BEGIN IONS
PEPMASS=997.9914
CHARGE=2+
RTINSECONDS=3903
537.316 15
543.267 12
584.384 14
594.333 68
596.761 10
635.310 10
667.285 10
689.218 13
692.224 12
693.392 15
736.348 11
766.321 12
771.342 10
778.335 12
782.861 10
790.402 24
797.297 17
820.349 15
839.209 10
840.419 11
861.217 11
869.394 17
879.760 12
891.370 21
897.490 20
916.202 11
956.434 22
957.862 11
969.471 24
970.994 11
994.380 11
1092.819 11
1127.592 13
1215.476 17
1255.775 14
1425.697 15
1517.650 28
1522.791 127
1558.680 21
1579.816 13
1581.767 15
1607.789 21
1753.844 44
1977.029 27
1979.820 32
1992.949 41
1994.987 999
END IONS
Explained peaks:
| m/z | ion |
|---|---|
| 537.316 | y5 |
| 594.333 | y6 |
| 693.392 | y7 |
| 897.490 | y9 |
| 1425.697 | y15 |
| 1522.791 | y16 |
| 1579.816 | y17 |
| 790.402 | y17^2 |
| 1753.844 | y19 |
| 869.394 | b10 |
| 736.348 | b9-18 |
| 1994.987 | p |
ID: ALGSSGPPSDGTAGFVGPPAPR
Certainty: highly likely, 90%
Mods: none
Theoretical neutral mass: 1993.9858 Da
Share of listed intensity explained: 71%
Backbone bonds with an ion: 9 of 21
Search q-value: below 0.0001
Protein's organism: Homo sapiens
Precursor neutral mass: 1993.968 Da

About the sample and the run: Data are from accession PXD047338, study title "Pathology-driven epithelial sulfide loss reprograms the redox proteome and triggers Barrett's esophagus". Taxonomy: Homo sapiens. Conditions of this sample: material: esophageal biopsy. The proteins had been digested by trypsin. The mass spectrometer was timsTOF Pro 2.